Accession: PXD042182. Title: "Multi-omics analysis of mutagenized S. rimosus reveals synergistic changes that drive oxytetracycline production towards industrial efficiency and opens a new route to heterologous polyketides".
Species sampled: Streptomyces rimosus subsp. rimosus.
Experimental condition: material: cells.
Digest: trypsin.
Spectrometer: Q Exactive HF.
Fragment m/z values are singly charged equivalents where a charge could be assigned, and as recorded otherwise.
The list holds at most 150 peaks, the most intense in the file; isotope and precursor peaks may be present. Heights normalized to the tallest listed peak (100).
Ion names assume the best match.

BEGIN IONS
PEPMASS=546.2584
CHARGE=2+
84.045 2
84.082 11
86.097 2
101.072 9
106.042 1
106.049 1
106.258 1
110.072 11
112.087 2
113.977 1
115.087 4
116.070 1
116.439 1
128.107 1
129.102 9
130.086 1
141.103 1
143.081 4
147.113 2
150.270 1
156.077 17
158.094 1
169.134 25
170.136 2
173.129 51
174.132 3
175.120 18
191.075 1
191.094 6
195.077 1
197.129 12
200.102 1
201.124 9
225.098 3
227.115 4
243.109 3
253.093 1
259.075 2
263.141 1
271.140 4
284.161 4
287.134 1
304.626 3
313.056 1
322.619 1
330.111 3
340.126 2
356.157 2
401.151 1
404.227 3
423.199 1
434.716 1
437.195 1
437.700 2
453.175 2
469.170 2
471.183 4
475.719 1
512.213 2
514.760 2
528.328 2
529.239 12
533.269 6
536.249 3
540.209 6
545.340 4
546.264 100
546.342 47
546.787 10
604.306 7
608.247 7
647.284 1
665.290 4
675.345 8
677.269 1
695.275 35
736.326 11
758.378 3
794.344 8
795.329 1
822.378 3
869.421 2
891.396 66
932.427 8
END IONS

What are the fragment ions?
156.077: y1, 227.115: y2, 356.157: y3, 471.183: y4, 608.247: y5, 304.626: y5 2+, 695.275: y6, 794.344: y7, 891.396: y8, 201.124: b2, 453.175: y4-H2O, 677.269: y6-H2O, 437.195: y8-H2O 2+, 173.129: a2, 546.264: parent 2+, 169.134: VP-CO internal, 197.129: VP internal, 225.098: SH internal, 253.093: HD internal, 284.161: PVS internal, 340.126: SHD internal, 469.170: SHDE internal, 536.249: PVSHD internal, 665.290: PVSHDE internal, 84.045: imm(E-H2O), 110.072: imm(H), 170.136: VP-CO internal iso1, 174.132: a2 iso1

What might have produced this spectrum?
TVPVSHDEAH
Confidence: 0.99
Alternative assignments: n/a

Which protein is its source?
PRC-barrel domain protein (SRIMR7_11620, A0ABY3YY85), residues 211 to 220.

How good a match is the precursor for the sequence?
The error is -1.9 ppm, given a calculated m/z of 546.2594.